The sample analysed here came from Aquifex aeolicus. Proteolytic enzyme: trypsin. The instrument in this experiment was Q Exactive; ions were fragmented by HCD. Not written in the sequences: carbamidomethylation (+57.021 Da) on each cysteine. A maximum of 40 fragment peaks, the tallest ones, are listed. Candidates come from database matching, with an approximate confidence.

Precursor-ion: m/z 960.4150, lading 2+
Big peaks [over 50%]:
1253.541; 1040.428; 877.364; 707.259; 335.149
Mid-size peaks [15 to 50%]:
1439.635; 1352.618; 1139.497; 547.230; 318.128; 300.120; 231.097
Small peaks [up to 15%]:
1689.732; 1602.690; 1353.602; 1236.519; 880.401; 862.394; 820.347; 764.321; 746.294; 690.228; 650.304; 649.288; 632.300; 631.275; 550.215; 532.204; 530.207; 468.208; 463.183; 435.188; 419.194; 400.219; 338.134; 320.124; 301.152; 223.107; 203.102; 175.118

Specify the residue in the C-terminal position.
The residue is arginine (R).

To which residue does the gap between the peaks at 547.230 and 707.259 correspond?
The spacing of 160.029 matches cysteine (C) with carbamidomethylation, whose residue mass is 160.031.

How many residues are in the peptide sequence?
16 residues.

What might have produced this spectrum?
#1 TESYSVNVYGICPDCR (prob. 99%)

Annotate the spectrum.
y8 (1040.43); y10 (1253.54); y7 (877.36); y5 (707.26); y2 (335.15); y12 (1439.64); y9 (1139.50); y4 (547.23); y11 (1352.62); b2 (231.10); b3 (318.13); b3-H2O (300.12); y6 (820.35); a2 (203.10); b4-H2O (463.18); y1 (175.12); y4-NH3 (530.21); y10-NH3 (1236.52); b8 (880.40); int(SYS-H2O) (320.12); y14 (1689.73); y13 (1602.69); b6-H2O (649.29); y5-NH3 (690.23); int(SVNV) (400.22); b5-H2O (550.22); b8-H2O (862.39); int(SVN) (301.15); int(SYS) (338.13)